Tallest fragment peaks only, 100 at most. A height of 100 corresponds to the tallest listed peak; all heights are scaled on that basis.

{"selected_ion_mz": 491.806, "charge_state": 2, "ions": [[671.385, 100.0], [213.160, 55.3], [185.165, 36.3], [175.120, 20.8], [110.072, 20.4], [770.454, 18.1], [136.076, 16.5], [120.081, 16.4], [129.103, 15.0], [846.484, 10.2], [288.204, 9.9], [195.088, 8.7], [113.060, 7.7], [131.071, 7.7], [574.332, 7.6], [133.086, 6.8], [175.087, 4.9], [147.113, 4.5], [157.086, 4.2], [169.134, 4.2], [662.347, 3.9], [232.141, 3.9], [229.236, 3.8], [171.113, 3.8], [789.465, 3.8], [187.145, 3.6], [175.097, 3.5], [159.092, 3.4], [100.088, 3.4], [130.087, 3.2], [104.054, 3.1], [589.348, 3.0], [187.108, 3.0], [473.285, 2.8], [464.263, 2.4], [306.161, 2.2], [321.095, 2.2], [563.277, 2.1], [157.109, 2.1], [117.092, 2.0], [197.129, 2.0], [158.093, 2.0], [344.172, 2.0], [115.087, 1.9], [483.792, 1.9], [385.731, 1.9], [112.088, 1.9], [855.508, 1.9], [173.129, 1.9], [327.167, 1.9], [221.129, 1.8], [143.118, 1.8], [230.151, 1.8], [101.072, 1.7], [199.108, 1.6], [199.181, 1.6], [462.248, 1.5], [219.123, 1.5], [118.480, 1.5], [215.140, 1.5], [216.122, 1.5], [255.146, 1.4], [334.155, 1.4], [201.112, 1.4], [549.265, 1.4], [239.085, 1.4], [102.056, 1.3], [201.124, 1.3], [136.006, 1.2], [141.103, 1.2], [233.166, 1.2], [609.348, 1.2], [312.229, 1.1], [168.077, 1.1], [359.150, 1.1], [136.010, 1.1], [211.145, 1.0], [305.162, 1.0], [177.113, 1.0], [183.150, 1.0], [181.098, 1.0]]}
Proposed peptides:
1. VLVPTQIGR	very strong
Calculated mass: 981.5971 Da
Backbone bonds with an ion: 6 of 8
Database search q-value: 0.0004
Protein match: RIKEN cDNA 2410002F23 gene (2410002F23Rik, Q3TE80)
Protein's organism: Mus musculus
Explained peaks: [(175.120, "y1+ +R"), (232.141, "y2+ +G"), (473.285, "y4+ +QI"), (574.332, "y5+ +T"), (671.385, "y6+ +P"), (770.454, "y7+ +V"), (385.731, "y7++"), (213.160, "b2+ +VL"), (312.229, "b3+ +V"), (157.109, "y1-H2O+"), (158.093, "y1-NH3+"), (185.165, "a2+"), (143.118, "int(IG-CO)"), (169.134, "int(VP-CO)"), (171.113, "int(IG)"), (181.098, "int(PT-H2O)"), (197.129, "int(VP)"), (199.108, "int(PT)"), (327.167, "int(PTQ)"), (101.072, "imm. Q"), (112.088, "imm. R-NH3")]

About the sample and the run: The sample under study is from Mus musculus. Cleavage enzyme: trypsin. Acquisition instrument: Q Exactive HF. Fragment peaks have been charge-reduced to 1+ wherever their charge could be determined.